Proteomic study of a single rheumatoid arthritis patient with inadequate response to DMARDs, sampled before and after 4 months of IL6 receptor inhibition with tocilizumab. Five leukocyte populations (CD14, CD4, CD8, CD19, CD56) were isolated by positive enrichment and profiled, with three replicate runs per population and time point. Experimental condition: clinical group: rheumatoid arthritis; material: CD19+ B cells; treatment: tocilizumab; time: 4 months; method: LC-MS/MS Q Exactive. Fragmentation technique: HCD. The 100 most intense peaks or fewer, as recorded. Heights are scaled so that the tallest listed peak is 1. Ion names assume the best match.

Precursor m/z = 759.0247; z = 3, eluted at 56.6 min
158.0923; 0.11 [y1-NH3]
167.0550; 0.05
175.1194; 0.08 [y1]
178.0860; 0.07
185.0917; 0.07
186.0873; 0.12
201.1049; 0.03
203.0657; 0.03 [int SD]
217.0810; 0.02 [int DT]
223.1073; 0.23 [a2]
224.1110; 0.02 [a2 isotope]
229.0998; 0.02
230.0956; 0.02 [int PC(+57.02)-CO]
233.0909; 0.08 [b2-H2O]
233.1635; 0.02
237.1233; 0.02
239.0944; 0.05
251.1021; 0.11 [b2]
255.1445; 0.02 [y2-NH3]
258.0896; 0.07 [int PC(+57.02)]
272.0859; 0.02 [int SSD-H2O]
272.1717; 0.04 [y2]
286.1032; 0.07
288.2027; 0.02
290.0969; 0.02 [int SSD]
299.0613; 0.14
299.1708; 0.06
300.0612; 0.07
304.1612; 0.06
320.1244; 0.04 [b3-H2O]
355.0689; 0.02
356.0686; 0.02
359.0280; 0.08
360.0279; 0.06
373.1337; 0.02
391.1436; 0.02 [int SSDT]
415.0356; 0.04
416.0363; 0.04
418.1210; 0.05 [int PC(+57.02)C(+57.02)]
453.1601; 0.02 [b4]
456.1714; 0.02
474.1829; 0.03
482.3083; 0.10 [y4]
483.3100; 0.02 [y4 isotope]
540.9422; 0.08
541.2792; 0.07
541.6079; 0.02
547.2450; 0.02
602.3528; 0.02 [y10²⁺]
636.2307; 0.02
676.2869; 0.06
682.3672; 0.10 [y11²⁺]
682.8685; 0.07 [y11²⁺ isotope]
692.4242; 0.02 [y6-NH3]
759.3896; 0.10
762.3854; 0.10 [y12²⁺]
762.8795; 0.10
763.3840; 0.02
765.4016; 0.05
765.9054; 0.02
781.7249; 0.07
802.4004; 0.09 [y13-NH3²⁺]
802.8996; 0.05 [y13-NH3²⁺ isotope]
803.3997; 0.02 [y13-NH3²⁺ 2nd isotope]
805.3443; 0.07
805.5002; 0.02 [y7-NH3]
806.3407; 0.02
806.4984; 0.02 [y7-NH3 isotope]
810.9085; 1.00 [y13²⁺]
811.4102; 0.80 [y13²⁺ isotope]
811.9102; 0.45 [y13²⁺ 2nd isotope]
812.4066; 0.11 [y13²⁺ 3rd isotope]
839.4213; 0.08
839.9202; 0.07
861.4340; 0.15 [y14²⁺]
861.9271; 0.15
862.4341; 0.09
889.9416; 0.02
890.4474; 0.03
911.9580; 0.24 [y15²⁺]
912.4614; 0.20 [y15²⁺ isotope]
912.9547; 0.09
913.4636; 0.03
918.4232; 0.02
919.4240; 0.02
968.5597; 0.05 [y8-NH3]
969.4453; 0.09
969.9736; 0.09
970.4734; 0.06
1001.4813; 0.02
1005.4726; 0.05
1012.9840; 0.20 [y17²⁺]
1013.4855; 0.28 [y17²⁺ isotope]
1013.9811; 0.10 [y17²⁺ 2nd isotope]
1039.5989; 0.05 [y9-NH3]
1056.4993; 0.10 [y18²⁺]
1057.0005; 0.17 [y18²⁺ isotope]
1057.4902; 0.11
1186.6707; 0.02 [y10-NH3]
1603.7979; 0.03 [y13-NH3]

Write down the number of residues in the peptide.
The peptide is 19 residues long.

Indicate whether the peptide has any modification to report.
Yes, the peptide is modified: carbamidomethylation on C8 and carbamidomethylation on C9.

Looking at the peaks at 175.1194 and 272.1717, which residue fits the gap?
The difference is 97.0523, which corresponds to proline (P), residue mass 97.0528.

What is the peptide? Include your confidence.
YSSDTTPC(+57.02)C(+57.02)FAYIARPLPR - 99%

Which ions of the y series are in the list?
y1, y2, y4, y10, y11, y12, y13, y14, y15, y17 and y18.

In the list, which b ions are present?
b2 and b4.

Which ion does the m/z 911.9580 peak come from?
Ion y15²⁺ is the peak at m/z 911.9580: the last 15 residues (TTPCCFAYIARPLPR), charge 2+.

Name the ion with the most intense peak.
Assignment for m/z 810.9085: y13²⁺, i.e. the last 13 residues (PCCFAYIARPLPR), charge 2+.